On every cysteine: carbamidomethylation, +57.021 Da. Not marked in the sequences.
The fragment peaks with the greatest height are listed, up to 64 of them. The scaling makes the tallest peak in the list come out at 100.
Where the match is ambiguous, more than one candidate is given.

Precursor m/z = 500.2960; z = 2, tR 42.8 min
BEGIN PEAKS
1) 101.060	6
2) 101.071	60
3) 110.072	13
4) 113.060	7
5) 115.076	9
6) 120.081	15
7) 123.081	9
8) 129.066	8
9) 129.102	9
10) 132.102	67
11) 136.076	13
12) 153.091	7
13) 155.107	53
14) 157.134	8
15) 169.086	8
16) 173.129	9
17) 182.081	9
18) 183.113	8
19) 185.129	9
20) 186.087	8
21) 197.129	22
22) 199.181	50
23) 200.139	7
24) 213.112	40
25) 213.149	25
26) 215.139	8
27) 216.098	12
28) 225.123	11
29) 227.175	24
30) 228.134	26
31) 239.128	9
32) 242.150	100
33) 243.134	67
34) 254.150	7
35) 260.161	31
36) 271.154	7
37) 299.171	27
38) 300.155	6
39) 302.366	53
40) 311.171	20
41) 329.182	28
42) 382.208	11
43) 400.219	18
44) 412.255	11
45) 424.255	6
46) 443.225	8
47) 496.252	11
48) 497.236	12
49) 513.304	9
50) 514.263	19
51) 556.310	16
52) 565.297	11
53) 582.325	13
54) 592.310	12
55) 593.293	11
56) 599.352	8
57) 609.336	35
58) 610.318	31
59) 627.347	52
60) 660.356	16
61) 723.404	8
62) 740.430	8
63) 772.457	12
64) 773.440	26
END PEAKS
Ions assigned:
y1 +L 132.102
y2 +Q 260.161
y7 772.457
b2 +IN 228.134
b3 +T 329.182
b5 +LN 556.310
b6 +A 627.347
b7 +L 740.430
y2-18 242.150
y2-17 243.134
b3-18 311.171
b4-18 424.255
b6-18 609.336
b6-17 610.318
b7-17 723.404
a2 200.139
a6 599.352
LNA internal 299.171
TLNA internal 400.219
LNAL internal 412.255
NTLN internal 443.225
Q immonium 101.071
Likeliest peptide: INTLNALQL
Match confidence: 0.99
Other contenders: none
Formula: C44H78N12O14
Calculated mass: 998.5760 Da
Error: +1.4 ppm
Matched intensity: 50%
Cleavages seen: 6 of 8
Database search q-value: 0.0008

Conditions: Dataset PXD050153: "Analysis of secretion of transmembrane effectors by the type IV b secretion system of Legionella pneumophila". Source species: Legionella pneumophila. Digest: trypsin. Instrument used: Q Exactive. Fragmentation used: HCD.